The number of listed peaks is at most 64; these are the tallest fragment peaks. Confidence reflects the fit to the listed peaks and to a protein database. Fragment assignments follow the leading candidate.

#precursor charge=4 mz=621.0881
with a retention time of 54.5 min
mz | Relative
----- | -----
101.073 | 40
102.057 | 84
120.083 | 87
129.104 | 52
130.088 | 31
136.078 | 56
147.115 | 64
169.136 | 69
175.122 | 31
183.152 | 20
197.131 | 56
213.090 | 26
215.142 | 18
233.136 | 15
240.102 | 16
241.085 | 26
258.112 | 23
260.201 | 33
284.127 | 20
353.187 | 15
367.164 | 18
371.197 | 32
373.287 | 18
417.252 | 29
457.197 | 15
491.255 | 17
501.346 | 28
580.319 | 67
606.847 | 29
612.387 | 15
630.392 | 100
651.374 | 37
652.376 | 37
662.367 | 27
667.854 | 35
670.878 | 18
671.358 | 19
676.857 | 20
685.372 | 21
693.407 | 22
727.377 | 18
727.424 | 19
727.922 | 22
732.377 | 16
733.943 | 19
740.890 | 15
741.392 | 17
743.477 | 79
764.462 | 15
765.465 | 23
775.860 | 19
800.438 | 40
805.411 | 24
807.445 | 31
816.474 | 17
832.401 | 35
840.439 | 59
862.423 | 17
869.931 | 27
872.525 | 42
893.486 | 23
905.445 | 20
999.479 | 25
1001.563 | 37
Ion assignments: {"147.12": "y1 +K", "260.20": "y2 +I", "373.29": "y3 +L", "501.35": "y4 +Q", "630.39": "y5 +E", "743.48": "y6 +I", "872.53": "y7 +E", "1001.56": "y8 +E", "840.44": "b7", "676.86": "b12²⁺", "740.89": "b13²⁺ +Q", "805.41": "b14²⁺ +E", "869.93": "b15²⁺ +E", "129.10": "y1-H2O", "130.09": "y1-NH3", "612.39": "y5-H2O", "197.13": "b2-CH4SO", "667.85": "b12-H2O²⁺", "732.38": "b13-NH3²⁺", "233.14": "a2", "284.13": "PDA internal", "353.19": "IEQ-H2O internal", "371.20": "IEQ internal", "101.07": "Q immonium", "102.06": "E immonium", "741.39": "b13²⁺+i"}
Match: M[Oxidation]IDHTLLKPDATQEEIEQLIK (prob. 0.99)
Mods: oxidation on M1
Mass error: +16.1 ppm
Bond coverage: 10 of 20
Measured neutral mass: 2480.323 Da
Order not fixed by the main ion series: M1-L7, K8-T12

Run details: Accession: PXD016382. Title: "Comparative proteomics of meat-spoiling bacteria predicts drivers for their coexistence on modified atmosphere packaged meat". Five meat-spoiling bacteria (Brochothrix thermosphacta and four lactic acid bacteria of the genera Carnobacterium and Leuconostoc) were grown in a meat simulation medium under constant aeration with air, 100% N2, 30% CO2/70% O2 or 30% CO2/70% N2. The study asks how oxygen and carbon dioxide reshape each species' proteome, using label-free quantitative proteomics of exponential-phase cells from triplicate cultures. Sample details: material: bacterial cells; medium: meat simulation medium; time: exponential growth phase. Proteolytic enzyme: trypsin. How were the spectra acquired? On Q Exactive HF-X, using HCD.